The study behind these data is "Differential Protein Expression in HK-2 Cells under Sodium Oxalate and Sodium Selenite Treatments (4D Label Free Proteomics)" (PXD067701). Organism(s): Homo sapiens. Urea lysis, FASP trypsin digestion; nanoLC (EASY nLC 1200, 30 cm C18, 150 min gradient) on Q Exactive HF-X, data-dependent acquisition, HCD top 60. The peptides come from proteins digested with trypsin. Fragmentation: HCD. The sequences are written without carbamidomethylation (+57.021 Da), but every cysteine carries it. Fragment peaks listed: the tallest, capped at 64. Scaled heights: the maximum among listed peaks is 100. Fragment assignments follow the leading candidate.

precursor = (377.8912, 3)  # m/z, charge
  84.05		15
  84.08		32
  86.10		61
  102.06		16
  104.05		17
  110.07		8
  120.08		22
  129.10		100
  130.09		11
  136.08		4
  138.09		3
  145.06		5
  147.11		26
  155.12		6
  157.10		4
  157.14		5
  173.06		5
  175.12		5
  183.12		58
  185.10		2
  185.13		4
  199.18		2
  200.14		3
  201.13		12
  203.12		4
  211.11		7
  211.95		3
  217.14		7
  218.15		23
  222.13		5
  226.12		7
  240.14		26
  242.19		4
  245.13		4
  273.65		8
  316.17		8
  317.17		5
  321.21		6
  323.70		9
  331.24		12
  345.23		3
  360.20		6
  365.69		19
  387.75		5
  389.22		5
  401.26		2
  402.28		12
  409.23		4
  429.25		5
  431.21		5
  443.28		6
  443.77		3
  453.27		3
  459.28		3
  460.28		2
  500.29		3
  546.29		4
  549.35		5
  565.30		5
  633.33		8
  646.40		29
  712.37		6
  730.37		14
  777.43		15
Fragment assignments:
  84.05 E-18 immonium
  84.08 K-17 immonium
  86.10 L/I immonium
  102.06 a1
  120.08 F immonium
  129.10 y1-18
  130.09 y1-17
  147.11 y1
  200.14 y2-18
  201.13 a2
  211.11 b2-18
  218.15 y2
  316.17 internal PFA
  323.70 y6(2+)
  331.24 y3
  387.75 y7(2+)
  402.28 y4
  429.25 internal PFAI
  500.29 internal PFAIA
  549.35 y5
  565.30 b5-18
  646.40 y6
  712.37 b6-18
Proposed peptides:
- EVEKPFAIAK, 99%
Modified residues: none; Chemical formula: C53H86N12O15; Share of listed intensity explained: 58%; Bond coverage: 7 of 9; Species: Homo sapiens; Measured neutral mass: 1130.652 Da; Specificity: one end was not made by the enzyme